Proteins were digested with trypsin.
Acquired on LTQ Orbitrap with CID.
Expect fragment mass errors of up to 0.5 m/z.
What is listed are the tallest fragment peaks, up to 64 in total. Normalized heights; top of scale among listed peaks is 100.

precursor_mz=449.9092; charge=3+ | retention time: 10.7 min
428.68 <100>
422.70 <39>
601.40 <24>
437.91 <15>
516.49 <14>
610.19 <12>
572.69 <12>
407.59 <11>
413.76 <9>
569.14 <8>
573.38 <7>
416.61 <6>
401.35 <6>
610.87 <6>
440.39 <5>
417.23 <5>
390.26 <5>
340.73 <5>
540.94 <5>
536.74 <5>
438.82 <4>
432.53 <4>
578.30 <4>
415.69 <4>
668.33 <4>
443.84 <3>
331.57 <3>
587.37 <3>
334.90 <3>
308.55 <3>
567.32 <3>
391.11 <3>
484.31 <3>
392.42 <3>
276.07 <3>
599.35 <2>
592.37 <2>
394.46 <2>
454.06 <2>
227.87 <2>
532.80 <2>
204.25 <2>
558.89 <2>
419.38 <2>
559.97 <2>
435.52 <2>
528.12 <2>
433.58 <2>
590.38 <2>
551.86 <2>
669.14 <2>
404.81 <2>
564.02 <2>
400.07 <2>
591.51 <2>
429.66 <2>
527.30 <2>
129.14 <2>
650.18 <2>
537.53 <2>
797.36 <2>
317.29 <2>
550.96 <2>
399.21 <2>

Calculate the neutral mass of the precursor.
From (m/z − 1.00728) × 3 we get 1346.706 Da.

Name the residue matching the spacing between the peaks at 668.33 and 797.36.
For a gap of 129.03, the match is glutamate (E), with residue mass 129.04.

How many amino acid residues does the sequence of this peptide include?
Length: 11 residues.

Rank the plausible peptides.
M[+15.9949]KM[+15.9949]KETLHLGK
Confidence: 99%

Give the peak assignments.
- 204.25: y2
- 334.90: y6(2+)
- 340.73: b5(2+)
- 516.49: b8(2+)
- 567.32: y5
- 572.69: b9(2+)
- 668.33: y6
- 797.36: y7

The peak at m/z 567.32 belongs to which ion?
Ion: y5. m/z: 567.32. Corresponds to the last 5 residues (LHLGK), charge 1+.

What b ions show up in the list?
b5, b8 and b9.

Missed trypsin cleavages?
2, after K2 and K4.